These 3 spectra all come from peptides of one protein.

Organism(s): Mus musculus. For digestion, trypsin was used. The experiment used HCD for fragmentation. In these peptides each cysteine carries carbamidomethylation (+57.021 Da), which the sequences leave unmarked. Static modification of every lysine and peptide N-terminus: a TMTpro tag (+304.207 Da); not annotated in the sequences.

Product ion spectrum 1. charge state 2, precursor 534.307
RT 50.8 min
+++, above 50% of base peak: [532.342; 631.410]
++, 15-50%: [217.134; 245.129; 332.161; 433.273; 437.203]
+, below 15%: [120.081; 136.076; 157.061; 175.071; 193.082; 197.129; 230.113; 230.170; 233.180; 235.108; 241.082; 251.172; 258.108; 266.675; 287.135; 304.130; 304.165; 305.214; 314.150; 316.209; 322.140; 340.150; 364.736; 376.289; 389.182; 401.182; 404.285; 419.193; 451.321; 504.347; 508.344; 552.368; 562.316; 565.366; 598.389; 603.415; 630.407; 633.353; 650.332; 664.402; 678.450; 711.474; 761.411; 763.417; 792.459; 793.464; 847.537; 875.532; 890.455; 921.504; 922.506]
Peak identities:
120.081,imm(F)
175.071,y2-H2O
193.082,y2
197.129,int VP
217.134,int PF-CO
235.108,int FS
245.129,int PF
305.214,cleaved tag
314.150,int PFS-H2O
322.140,y3-H2O
332.161,int PFS
340.150,y3
419.193,y4-H2O
433.273,b1
437.203,y4
504.347,a2
532.342,b2
603.415,a3
631.410,b3
847.537,a5
875.532,b5
Best match: QVVPFSS, 95%

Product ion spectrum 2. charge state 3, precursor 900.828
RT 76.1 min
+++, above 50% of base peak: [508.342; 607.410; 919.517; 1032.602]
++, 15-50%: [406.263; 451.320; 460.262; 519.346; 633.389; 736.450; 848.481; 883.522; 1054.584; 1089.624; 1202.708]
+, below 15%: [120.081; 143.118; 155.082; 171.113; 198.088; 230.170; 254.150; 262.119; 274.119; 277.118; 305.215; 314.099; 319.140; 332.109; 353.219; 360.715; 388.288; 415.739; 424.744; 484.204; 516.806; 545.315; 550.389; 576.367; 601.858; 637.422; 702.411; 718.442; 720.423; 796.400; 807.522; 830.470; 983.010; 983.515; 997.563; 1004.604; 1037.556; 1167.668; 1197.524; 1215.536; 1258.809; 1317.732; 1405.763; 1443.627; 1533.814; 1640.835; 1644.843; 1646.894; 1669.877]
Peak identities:
120.081,imm(F)
143.118,int LG-CO
171.113,int LG
262.119,int NF
277.118,int FE
305.215,cleaved tag
314.099,int DSE-H2O
319.140,int GNF
332.109,int DSE
406.263,b1
451.320,y1
508.342,y2
519.346,b2
576.367,b3
607.410,y3
633.389,b4
702.411,b5-H2O
718.442,y4-H2O
720.423,b5
736.450,y4
830.470,b6-H2O
848.481,b6
883.522,y5
919.517,b7
997.563,y6
1004.604,a8
1032.602,b8
1037.556,y7-NH3
1054.584,y7
1089.624,b9
1167.668,y8
1202.708,b10
1317.732,b11
1533.814,b13
1646.894,b14
Best match: TLGGSQALGLDSEIGNFEVGK, 99%

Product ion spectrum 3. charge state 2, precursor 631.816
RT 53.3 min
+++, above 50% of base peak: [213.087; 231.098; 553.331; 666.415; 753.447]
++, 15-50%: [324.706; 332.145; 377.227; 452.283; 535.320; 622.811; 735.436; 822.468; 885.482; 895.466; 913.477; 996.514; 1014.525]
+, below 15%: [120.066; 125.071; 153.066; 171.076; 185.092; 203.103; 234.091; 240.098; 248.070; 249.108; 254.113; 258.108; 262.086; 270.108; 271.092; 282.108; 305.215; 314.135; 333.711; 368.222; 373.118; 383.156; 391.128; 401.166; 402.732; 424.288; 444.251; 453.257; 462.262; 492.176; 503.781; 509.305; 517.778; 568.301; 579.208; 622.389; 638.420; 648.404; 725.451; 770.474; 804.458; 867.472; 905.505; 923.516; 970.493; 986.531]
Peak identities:
120.066,y1
231.098,y2-H2O
234.091,int CT-CO
248.070,int SC
249.108,y2
262.086,int CT
305.215,cleaved tag
332.145,y3-H2O
373.118,int CTE-H2O
391.128,int CTE
424.288,a1
452.283,b1
492.176,y4-H2O
535.320,b2-H2O
553.331,b2
579.208,y5-H2O
622.811,precursor-H2O²⁺
638.420,a3
648.404,b3-H2O
666.415,b3
725.451,a4
735.436,b4-H2O
753.447,b4
885.482,a5
895.466,b5-H2O
913.477,b5
986.531,a6
996.514,b6-H2O
1014.525,b6
Best match: FTLSCTET, 99%

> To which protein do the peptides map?
Guanine deaminase (Gda, Q9R111).

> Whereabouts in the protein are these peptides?
FTLSCTET (214-221), TLGGSQALGLDSEIGNFEVGK (373-393), QVVPFSS (446-452).

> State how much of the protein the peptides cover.
8% coverage, from 36 of 454 residues.